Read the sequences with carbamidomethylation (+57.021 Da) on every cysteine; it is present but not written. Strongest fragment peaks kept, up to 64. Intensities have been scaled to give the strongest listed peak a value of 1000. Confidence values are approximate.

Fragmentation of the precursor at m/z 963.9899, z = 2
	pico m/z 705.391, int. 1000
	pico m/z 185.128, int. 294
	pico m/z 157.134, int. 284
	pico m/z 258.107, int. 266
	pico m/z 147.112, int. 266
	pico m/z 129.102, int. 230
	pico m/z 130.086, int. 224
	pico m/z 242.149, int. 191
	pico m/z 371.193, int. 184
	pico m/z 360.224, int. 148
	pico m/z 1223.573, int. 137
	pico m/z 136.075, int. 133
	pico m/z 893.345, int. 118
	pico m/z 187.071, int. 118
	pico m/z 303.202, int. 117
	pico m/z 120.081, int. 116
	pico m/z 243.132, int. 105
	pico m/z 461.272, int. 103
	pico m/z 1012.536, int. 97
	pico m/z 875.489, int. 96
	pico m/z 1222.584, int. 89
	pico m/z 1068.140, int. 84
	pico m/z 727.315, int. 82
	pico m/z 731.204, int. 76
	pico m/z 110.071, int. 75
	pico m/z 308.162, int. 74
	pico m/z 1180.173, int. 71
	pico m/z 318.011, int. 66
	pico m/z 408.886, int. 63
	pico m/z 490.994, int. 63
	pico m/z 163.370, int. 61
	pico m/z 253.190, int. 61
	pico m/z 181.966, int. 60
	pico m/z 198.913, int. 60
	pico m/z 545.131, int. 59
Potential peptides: {"ALGEALDMNHGLPFTGGVK": 0.99}
Intensity explained: 72%; Bond coverage: 9 of 18; Measured neutral mass: 1925.965 Da; Order not fixed by the main ion series: A1-L2, A5-H10, G11-L12, P13-F14, G17-V18
Identified fragments: imm. H = 110.071, imm. F = 120.081, y1-H2O = 129.102, y1-NH3 = 130.086, y1 = 147.112, a2 = 157.134, b2 = 185.128, int(GE) = 187.071, b3 = 242.149, int(GEA) = 258.107, y3 = 303.202, y4 = 360.224, b4 = 371.193, y5 = 461.272, y7 = 705.391, y9 = 875.489, b12 = 1222.584

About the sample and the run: Enzyme: trypsin. MS instrument: Q Exactive. Charge deconvolution was applied to those fragments whose charge was readable.